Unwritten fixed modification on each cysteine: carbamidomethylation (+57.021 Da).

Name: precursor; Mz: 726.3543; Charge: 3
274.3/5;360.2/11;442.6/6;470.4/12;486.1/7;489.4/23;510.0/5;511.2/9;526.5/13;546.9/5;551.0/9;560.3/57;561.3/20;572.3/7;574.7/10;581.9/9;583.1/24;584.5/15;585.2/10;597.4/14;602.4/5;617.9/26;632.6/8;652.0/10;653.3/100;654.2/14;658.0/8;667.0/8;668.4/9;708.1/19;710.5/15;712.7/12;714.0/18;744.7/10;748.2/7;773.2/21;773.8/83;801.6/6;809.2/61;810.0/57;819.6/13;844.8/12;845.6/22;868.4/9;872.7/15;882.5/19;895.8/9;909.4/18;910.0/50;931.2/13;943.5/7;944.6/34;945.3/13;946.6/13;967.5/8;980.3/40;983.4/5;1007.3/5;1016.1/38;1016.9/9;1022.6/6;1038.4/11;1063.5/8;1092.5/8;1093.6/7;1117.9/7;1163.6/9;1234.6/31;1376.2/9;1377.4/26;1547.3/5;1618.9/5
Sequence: VGPSES(+79.97)EIAAAAAAAAVAAEAAAK [toss-up] or VGPS(+79.97)ESEIAAAAAAAAVAAEAAAK [long shot]
Annotated peaks (best match):
mz,ion
653.3,b14++
773.8,b17++
809.2,b18++
560.3,y6
980.3,b22++
1016.1,b23++
1234.6,b13
617.9,b13++
489.4,y5
561.3,y6 iso1
909.4,b20++
872.7,y10
470.4,b5
360.2,y4
668.4,b7-H3PO4
1163.6,b12
967.5,b23-H3PO4++
1092.5,b11
943.5,y11
801.6,y9
546.9,b11++
1007.3,b23-H2O++

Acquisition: Conditions of this sample: organism: Chlamydomonas reinhardtii; material: cells; genotype: wild type; medium: photoautotrophic, nitrogen-deficient, air with 5% CO2. Enzyme: trypsin. Instrument: LTQ Orbitrap. Expect fragment mass errors of up to 0.5 m/z.